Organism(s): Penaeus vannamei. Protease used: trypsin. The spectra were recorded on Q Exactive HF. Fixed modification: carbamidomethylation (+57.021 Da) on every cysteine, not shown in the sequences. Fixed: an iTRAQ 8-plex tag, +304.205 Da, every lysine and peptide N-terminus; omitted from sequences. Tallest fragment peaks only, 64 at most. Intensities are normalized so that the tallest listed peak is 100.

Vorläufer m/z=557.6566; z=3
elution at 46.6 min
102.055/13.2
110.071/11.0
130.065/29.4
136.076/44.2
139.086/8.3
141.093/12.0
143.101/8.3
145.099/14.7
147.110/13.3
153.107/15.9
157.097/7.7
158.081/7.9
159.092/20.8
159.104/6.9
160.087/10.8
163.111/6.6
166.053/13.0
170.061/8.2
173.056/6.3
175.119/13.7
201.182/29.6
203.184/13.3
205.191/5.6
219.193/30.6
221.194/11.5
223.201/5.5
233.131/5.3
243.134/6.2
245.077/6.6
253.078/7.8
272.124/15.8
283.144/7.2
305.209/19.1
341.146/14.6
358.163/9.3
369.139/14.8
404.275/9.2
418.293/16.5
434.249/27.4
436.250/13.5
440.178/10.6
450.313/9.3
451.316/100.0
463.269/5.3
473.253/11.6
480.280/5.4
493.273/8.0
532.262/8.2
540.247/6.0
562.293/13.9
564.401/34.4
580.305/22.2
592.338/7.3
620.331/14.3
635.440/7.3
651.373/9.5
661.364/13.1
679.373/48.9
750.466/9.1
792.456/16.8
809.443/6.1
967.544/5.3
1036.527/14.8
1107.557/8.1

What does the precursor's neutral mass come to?
Subtract 1.00728 from the m/z and multiply the result by 3: 1669.948 Da.

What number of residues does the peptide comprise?
Its length is 10 residues.

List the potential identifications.
MGSVIEDAIK
Estimated probability: 99%

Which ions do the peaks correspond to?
{"y1": 451.316, "y2": 564.401, "y3": 635.440, "y4": 750.466, "b1": 436.250, "b2": 493.273, "b3": 580.305, "b4": 679.373, "b5": 792.456, "b7": 1036.527, "b8": 1107.557, "b3-H2O": 562.293, "b4-H2O": 661.364, "internal-IED": 358.163, "E immonium": 102.055}

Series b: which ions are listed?
b1, b2, b3, b4, b5, b7 and b8.